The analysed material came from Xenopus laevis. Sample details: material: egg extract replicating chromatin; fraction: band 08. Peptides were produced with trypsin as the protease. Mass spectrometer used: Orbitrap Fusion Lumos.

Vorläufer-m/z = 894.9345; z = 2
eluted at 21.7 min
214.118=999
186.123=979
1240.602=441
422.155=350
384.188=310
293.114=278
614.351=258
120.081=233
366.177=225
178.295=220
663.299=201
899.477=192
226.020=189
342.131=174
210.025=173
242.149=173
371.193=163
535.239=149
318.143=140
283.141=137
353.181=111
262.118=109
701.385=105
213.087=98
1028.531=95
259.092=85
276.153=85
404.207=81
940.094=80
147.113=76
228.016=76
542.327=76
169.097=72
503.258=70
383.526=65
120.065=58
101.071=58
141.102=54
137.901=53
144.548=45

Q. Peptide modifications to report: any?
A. Modifications to report: none.

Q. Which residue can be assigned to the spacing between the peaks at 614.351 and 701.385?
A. The peaks are 87.034 apart, matching serine (S) with residue mass 87.032.

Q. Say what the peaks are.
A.
  101.071 Q immonium
  120.081 F immonium
  147.113 y1
  186.123 a2
  213.087 int PD
  214.118 b2
  242.149 int LQ
  276.153 y2
  283.141 b3-H2O
  342.131 int PDE
  353.181 int LQE-H2O
  371.193 int LQE
  384.188 b4-H2O
  404.207 y3
  614.351 y5
  701.385 y6
  899.477 y8
  1028.531 y9
  1240.602 y11

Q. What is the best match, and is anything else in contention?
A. NVSTFPDEPTSPLQEK
ID confidence: firm

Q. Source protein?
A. Importin subunit alpha (kpna2.S, Q7ZX00), residues 48 to 63; the same sequence is also encoded elsewhere (other genes: 2).